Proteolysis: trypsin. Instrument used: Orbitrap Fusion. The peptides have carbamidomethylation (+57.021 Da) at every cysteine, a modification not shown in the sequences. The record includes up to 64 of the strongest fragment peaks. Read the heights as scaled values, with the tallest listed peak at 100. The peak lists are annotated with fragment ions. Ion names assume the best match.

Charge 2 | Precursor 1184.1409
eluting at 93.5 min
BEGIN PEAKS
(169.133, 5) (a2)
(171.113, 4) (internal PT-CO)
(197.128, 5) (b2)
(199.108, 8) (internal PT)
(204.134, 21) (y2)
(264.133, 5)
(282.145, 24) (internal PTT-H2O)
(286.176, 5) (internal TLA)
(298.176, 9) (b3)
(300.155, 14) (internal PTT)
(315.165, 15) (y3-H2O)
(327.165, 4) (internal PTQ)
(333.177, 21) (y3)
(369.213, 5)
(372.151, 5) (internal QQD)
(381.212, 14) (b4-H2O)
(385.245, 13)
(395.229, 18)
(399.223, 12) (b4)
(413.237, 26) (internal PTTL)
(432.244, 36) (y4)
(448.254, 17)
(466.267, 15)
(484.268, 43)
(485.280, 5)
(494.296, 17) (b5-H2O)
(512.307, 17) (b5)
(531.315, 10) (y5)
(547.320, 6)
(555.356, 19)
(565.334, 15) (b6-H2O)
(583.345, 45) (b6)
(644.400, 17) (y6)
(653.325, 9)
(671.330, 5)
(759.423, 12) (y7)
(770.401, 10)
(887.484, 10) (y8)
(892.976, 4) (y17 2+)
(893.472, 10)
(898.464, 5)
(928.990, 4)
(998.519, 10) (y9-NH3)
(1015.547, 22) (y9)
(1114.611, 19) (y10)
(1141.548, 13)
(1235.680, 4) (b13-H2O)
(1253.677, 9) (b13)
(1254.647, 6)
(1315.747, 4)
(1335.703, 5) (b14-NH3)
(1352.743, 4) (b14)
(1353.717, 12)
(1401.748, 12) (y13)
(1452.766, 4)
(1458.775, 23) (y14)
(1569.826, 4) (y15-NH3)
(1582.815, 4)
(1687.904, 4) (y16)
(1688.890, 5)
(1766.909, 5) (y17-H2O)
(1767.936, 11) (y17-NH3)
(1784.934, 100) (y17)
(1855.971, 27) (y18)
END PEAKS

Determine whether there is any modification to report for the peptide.
Modifications to report: none.

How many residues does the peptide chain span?
Residue count: 23.

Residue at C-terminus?
K (lysine).

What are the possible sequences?
VPTTLAPTQGSTVVQQDLVVEGK (99%)

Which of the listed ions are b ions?
b2, b3, b4, b5, b6, b13 and b14.

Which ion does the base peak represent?
m/z 1784.934: y17, the last 17 residues (PTQGSTVVQQDLVVEGK), charge 1+.